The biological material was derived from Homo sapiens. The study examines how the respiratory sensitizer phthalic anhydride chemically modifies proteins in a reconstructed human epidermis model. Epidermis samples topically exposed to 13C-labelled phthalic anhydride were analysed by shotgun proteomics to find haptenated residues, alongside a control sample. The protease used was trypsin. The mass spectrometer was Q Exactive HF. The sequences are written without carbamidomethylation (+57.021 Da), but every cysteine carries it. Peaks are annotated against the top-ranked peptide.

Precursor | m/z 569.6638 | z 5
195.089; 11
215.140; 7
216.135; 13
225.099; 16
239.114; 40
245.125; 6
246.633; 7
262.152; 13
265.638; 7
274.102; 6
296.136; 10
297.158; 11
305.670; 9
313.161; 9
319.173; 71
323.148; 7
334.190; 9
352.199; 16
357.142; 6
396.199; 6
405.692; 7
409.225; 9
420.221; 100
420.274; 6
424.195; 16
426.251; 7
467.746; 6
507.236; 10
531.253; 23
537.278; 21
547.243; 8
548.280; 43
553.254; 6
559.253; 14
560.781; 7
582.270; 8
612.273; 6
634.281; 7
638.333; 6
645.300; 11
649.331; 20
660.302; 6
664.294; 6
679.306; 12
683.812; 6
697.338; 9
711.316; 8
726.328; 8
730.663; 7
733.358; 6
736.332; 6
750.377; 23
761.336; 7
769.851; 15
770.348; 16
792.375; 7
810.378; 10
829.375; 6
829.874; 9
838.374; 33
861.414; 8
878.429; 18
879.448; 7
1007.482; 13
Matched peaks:
262.152 → y2 +SR
319.173 → y3 +G
420.221 → y4 +T
548.280 → y5 +Q
649.331 → y6 +T
750.377 → y7 +T
878.429 → y8 +Q
1007.482 → y9 +E
726.328 → y13^2
769.851 → y14^2 +S
838.374 → y15^2 +H
559.253 → y15^3
645.300 → y17^3 +TR(+0.98)
736.332 → y20^3 +GDT
215.140 → b2 +IT
352.199 → b3 +H
409.225 → b4 +G
537.278 → b5 +Q
638.333 → b6 +T
810.378 → b8 +GD
405.692 → b8^2
697.338 → b13^2
245.125 → y2-17
531.253 → y5-17
265.638 → y5-18^2
733.358 → y7-17
861.414 → y8-17
761.336 → y14-17^2
829.375 → y15-18^2
829.874 → y15-17^2
334.190 → b3-18
792.375 → b8-18
770.348 → b14-17^2
195.089 → int(HG)
225.099 → int(HS)
239.114 → int(TH)
296.136 → int(THG)
323.148 → int(HGQ)
396.199 → int(TR(+0.98)H)
424.195 → int(THGQ)
Interpretation: ITHGQTGDTTR(+0.98)HSYSGHEQTTQTGSR, probability 90%
Mods: citrullination on R11
Molecular formula: C114H178N40O46
Monoisotopic mass: 2843.2819 Da
Mass error: +0.3 ppm
Intensity explained: 79%
Cleavages seen: 18 of 25
Protein match: Filaggrin-2 (FLG2, Q5D862)
Position in protein: 1542-1567
Taxon: Homo sapiens
Precursor neutral mass: 2843.283 Da